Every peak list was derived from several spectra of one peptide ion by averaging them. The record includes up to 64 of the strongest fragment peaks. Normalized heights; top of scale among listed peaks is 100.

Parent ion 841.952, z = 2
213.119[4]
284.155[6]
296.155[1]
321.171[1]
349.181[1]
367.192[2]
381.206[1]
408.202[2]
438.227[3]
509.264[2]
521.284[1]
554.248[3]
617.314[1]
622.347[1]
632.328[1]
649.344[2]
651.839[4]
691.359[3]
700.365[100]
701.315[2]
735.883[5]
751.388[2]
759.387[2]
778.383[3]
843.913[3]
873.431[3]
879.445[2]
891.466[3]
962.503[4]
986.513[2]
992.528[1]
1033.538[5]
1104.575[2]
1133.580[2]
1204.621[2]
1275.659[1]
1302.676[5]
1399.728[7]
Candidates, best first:
- [+42.0106]-AVAPPTAAALEQLSSSK [secure]
Modified residues: acetylation on the N-terminus; Elemental formula: C73H123N19O26
Peak annotations: y3 at 321.171, y4 at 408.202, y5 at 521.284, y6 at 649.344, y7 at 778.383, y8 at 891.466, y9 at 962.503, y10 at 1033.538, y11 at 1104.575, y13 at 1302.676, y13^2 at 651.839, y14 at 1399.728, y14^2 at 700.365, y15^2 at 735.883, b2 at 213.119, b3 at 284.155, b4 at 381.206, b13 at 1275.659, y14-H2O^2 at 691.359, b7-H2O at 632.328, int. PPT at 296.155, int. APPT at 367.192, int. PPTAA at 438.227, int. PPTAAA at 509.264

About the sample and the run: The sample was taken from Zea mays. The fragmentation method was CID.